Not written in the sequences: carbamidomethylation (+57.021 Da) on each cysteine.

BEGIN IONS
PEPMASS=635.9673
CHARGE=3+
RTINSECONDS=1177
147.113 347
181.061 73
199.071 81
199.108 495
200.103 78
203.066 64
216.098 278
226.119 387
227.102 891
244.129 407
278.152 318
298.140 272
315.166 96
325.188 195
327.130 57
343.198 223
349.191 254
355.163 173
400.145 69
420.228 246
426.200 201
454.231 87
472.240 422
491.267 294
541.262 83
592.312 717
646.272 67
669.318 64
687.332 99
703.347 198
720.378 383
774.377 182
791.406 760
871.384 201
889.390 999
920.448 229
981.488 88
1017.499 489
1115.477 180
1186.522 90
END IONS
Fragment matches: 147.113 -> y1+, 278.152 -> y2+, 349.191 -> y3+, 420.228 -> y4+, 491.267 -> y5+, 592.312 -> y6+, 720.378 -> y7+, 791.406 -> y8+, 920.448 -> y9+, 1017.499 -> y10+, 244.129 -> b2+, 343.198 -> b3+, 472.240 -> b4+, 687.332 -> b6+, 889.390 -> b8+, 1115.477 -> b10+, 1186.522 -> b11+, 703.347 -> y7-NH3+, 226.119 -> b2-H2O+, 227.102 -> b2-NH3+, 325.188 -> b3-H2O+, 454.231 -> b4-H2O+, 541.262 -> b5-H2O+, 669.318 -> b6-H2O+, 871.384 -> b8-H2O+, 200.103 -> AQ internal, 203.066 -> SD internal, 216.098 -> SQ internal, 298.140 -> PEA internal, 315.166 -> TAAA internal, 426.200 -> PEAQ internal
Shortlist:
#1 DKVESQSDPEAQTAAAMK [99%]
Molecular formula: C77H128N22O32S; Precursor error: +0.8 ppm; Share of listed intensity explained: 88%; Bond coverage: 14 of 17; Measured neutral mass: 1904.880 Da; Residues the ladder does not order: D1-K2, S5-Q6, S7-D8

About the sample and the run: In terms of species, the sample is from Microbacterium sp. Sample details: strain: HG3. Protease: trypsin. The spectra were recorded on Q Exactive HF.